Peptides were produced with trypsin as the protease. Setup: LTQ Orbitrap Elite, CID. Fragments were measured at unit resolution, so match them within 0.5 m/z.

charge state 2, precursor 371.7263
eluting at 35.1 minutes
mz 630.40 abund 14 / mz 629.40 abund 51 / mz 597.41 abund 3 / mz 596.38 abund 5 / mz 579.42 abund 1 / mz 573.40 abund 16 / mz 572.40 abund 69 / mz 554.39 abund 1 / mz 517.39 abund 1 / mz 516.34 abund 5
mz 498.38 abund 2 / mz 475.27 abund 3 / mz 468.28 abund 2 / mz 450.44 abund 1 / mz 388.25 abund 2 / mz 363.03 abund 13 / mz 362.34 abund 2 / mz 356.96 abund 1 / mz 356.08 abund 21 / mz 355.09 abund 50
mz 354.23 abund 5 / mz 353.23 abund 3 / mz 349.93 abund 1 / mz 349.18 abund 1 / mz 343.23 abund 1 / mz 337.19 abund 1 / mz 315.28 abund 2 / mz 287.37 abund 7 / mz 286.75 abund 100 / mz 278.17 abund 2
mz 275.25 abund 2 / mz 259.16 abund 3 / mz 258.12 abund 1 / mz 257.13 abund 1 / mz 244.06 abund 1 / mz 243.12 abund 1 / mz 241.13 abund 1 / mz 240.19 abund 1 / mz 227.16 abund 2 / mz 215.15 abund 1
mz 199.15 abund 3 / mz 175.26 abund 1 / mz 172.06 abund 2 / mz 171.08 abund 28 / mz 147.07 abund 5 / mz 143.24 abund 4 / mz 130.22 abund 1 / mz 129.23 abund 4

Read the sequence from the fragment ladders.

The precursor, m/z 371.7263 with charge state 2+, has neutral mass 741.438 Da.

y series | from C-terminus | start H2O + H+ (19.018):
y1 147.07: +128.05 = K/Q
y3 388.25: +241.18 = a gap (could be K/Q + L/I, in either order)
y4 475.27: +87.02 = S
y5 572.40: +97.13 = P
y6 629.40: +57.00 = G
Spacing between the final y ion and MH+: 113.05 = L/I

We read the b series from the N-terminus, starting from a proton (1.007):
b2 171.08: +170.07 = a gap (could be A + V, or G + L/I, in either order)
b4 355.09: +184.01 = a gap (could be A + L/I, or P + S, in either order)
b6 596.38: +241.29 = a gap (could be K/Q + L/I, in either order)
From the last b ion up to MH+ less water: 128.05 = K/Q

These steps get as far as LGPS<gap 241.29>(K/Q), leaving the gaps open. I and L are not distinguished.

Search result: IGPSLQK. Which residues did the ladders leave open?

241.29: LQ, 241.143 by calculation
Peptide mass: 741.438 Da (calculated).

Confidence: 99%
Peak identities: y1 (147.07) | y3 (388.25) | y4 (475.27) | y5 (572.40) | y5^2+ (286.75) | y6 (629.40) | y6^2+ (315.28) | b2 (171.08) | b4 (355.09) | b6 (596.38) | a2 (143.24) | parent-H2O^2+ (363.03) | y5 M+1 (573.40) | b6 M+1 (597.41) | y6 M+1 (630.40)